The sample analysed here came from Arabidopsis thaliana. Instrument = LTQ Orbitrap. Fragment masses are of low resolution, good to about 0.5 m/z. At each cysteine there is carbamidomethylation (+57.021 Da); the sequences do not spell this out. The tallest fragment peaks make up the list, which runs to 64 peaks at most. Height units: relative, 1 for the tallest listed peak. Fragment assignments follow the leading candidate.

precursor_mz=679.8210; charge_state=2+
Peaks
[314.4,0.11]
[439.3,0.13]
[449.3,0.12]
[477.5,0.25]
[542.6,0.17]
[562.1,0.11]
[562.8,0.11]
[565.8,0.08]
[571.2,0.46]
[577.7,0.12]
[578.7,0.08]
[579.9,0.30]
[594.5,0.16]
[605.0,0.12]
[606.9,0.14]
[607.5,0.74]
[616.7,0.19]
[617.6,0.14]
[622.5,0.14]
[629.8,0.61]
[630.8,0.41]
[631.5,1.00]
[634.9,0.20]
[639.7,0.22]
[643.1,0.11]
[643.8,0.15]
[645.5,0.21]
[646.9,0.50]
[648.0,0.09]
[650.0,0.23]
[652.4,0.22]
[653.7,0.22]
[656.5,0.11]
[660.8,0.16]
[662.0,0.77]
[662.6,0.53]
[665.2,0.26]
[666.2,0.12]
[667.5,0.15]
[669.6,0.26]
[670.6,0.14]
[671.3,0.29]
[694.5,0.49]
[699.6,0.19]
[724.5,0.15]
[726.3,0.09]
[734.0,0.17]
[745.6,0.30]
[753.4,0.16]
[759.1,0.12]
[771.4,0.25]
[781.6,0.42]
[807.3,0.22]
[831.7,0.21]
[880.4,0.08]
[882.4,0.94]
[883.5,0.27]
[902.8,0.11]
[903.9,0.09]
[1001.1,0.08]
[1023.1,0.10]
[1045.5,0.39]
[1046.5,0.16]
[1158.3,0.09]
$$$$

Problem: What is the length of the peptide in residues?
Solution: Residue count: 12.

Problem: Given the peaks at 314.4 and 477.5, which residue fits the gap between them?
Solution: The spacing of 163.1 matches tyrosine (Y), whose residue mass is 163.1.

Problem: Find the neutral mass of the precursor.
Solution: Evaluating 2 × (m/z − 1.00728) gives 1357.627 Da.

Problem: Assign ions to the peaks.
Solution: {"882.4": "y8", "607.5": "y5", "694.5": "y6", "781.6": "y7", "1045.5": "y9", "579.9": "y10^2", "671.3": "parent-H2O^2", "883.5": "y8+i", "477.5": "b4", "831.7": "b8-H2O", "1046.5": "y9+i", "439.3": "y3", "314.4": "b3"}

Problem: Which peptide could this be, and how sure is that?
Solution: SLLYTSSPAS[Phospho]PR
Posterior probability: 90%
Runners-up: SLLYTSS[Phospho]PASPR [5%]

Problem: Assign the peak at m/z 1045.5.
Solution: The m/z 1045.5 peak is y9, meaning the last 9 residues (YTSSPASPR), charge 1+.

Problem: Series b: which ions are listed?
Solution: b3 and b4.

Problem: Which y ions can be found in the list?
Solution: y3, y5, y6, y7, y8, y9 and y10.